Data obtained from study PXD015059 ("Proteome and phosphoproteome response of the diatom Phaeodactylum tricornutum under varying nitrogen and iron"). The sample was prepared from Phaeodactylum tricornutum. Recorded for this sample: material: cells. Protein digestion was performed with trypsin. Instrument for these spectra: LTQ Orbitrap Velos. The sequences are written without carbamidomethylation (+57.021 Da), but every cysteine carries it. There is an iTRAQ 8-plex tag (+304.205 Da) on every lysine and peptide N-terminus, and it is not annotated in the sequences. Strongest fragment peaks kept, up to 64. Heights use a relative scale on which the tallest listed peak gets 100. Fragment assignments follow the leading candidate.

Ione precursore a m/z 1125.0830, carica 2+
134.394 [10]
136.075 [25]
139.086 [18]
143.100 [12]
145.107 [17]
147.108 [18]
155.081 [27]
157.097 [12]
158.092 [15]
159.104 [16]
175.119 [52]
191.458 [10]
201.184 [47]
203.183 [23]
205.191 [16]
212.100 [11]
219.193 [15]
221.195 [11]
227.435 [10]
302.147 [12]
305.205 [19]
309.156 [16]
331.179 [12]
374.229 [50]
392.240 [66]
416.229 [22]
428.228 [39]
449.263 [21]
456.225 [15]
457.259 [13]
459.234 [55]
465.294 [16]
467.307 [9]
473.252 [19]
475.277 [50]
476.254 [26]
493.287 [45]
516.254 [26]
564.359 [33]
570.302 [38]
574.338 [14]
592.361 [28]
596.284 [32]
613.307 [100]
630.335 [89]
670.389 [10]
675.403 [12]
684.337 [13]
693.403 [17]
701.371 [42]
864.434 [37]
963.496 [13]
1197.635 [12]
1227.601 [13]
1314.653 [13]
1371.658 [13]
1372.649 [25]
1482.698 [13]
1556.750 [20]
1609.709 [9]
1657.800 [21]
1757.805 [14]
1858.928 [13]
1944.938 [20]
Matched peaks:
* 613.307 = y6-17
* 630.335 = y6
* 392.240 = b1
* 459.234 = y4-17
* 175.119 = y1
* 475.277 = b2-18
* 493.287 = b2
* 701.371 = y7
* 864.434 = y8
* 564.359 = a3
* 592.361 = b3
* 155.081 = internal PG
* 476.254 = y4
* 516.254 = y5-17
* 136.075 = Imm-Y
* 1657.800 = y16
* 1556.750 = y15
* 693.403 = b4
* 465.294 = a2
* 309.156 = internal PGPG
* 456.225 = internal PGPGF
* 158.092 = y1-17
* 1227.601 = y11
* 963.496 = y9
* 1371.658 = y13
* 684.337 = y7-17
* 1482.698 = y14-17
* 1314.653 = y12
* 675.403 = b4-18
* 302.147 = internal PGF
Best candidate: STVTGQGSTYVYAPGPGFR
Estimated confidence: almost certain, 99%
Also possible: none close
Modifications: only the fixed ones
Source protein: Uncharacterized protein (PHATRDRAFT_47573, B7G451)
Residues: 260-278
Observed mass: 2248.151 Da
Order taken from the database: G5-Q6, T9-Y10, P14-G15, P16-F18